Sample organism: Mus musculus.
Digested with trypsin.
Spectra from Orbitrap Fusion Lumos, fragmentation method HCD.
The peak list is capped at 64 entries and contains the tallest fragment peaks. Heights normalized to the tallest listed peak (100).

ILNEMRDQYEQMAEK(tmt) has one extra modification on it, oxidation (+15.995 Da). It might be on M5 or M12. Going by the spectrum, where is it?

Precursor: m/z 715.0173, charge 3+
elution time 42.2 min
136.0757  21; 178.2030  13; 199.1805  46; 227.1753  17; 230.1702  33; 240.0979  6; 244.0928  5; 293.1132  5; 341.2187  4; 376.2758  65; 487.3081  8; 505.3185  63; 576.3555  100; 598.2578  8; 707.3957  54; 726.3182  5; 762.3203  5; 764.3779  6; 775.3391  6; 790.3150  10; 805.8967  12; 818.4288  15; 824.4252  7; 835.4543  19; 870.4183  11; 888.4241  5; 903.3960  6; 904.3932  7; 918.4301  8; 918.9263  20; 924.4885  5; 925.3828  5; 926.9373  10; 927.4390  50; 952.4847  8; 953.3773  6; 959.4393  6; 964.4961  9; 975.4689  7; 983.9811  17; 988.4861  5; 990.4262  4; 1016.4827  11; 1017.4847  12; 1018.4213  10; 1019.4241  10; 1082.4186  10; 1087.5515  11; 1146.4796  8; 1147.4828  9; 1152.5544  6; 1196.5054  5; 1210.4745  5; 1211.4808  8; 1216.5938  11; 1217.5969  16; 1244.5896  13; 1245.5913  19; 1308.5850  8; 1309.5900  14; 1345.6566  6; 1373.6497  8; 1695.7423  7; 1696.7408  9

y4 at 707.3957, y5 at 835.4543 and b8 at 1016.4827 will fit M5 but will not fit M12. Result: site M5, ILNEM(ox)RDQYEQMAEK(tmt).

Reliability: very high, 99%
Annotation: 136.0757 = immonium Y | 199.1805 = a2 | 227.1753 = b2 | 230.1702 = whole tag | 244.0928 = internal-NE | 293.1132 = internal-YE | 341.2187 = b3 | 376.2758 = y1 | 487.3081 = y2-H2O | 505.3185 = y2 | 576.3555 = y3 | 707.3957 = y4 | 775.3391 = b12-H2O²⁺ | 818.4288 = y5-NH3 | 824.4252 = b7-CH4SO | 835.4543 = y5 | 870.4183 = b7-H2O | 888.4241 = b7 | 952.4847 = b8-CH4SO | 964.4961 = y6 | 988.4861 = a8 | 1016.4827 = b8 | 1017.4847 = b8 M+1 | 1244.5896 = b10-CH4SO | 1245.5913 = b10-CH4SO M+1 | 1308.5850 = b10